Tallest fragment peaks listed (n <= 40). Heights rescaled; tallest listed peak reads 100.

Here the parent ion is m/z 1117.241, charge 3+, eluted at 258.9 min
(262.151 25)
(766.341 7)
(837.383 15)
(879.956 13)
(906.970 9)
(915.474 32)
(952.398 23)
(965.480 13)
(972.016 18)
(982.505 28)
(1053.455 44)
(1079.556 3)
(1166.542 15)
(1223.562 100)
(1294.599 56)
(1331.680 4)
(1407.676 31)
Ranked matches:
#1 QLGGQLRDNPPPGVSLEAILAGLTDAFNGADSR | 90%
Modifications: none
Chemical formula: C144H233N43O49
Calculated mass: 3348.7062 Da
Cleavages seen: 13 of 32
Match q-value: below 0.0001
Source protein: Peptidyl-prolyl cis-trans isomerase (fklB-I, Q88Q14)
Residues: 20-52
Taxon: Pseudomonas putida
Measured neutral mass: 3348.701 Da
Peak annotations: y2 = 262.151; y7 = 766.341; y8 = 837.383; b17++ = 879.956; b18-NH3++ = 906.970; b18++ = 915.474; y9 = 952.398; b9-NH3 = 965.480; b19++ = 972.016; b9 = 982.505; y10 = 1053.455; b10 = 1079.556; y11 = 1166.542; y12 = 1223.562; y13 = 1294.599; y14 = 1407.676

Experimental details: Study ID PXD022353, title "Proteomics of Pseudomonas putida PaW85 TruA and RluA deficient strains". The sample was sourced from Pseudomonas putida KT2440. Sample details: strain: PaW85 (KT2440 isogenic); material: whole cells; genotype: wild type; medium: M9 glucose + casamino acids; time: mid-log phase. The protein sample was treated with trypsin for digestion. Spectra were acquired on LTQ Orbitrap XL.